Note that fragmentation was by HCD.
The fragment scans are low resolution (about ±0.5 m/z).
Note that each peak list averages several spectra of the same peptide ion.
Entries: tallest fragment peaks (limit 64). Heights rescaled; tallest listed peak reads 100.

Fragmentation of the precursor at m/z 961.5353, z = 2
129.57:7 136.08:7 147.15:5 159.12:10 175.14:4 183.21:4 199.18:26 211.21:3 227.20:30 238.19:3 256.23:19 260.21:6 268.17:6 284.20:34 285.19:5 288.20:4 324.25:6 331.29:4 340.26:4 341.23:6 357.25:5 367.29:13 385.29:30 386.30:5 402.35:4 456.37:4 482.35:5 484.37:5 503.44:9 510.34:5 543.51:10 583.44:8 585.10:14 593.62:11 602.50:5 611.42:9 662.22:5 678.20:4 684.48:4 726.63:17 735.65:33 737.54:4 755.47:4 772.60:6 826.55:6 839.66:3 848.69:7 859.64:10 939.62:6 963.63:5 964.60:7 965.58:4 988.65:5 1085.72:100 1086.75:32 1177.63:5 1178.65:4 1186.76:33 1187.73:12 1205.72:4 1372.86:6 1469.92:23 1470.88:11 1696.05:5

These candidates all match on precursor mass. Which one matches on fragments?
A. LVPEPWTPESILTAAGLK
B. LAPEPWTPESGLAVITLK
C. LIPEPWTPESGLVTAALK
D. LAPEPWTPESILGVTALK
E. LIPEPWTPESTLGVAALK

Option C. Per candidate, the matched b and y ions number 2 for A, 2 for B, 20 for C, 3 for D and 18 for E.

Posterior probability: 0.99
Assignments: 1085.72 y11, 1186.76 y12, 735.65 y14²⁺, 1086.75 y11 iso1, 227.20 b2, 385.29 y4-NH3, 199.18 a2, 1469.92 y14, 726.63 y14-H2O²⁺, 585.10 y12-H2O²⁺, 1187.73 y12 iso1, 1470.88 y14 iso1, 859.64 y9, 159.12 immonium W, 543.51 y11²⁺, 503.44 y5, 848.69 y16²⁺, 260.21 y2, 772.60 y8, 1372.86 y13, 324.25 b3, 988.65 y10, 602.50 y6, 1696.05 y16, 147.15 y1, 386.30 y4-NH3 iso1, 755.47 y8-NH3, 331.29 y3, 402.35 y4, 839.66 y16-H2O²⁺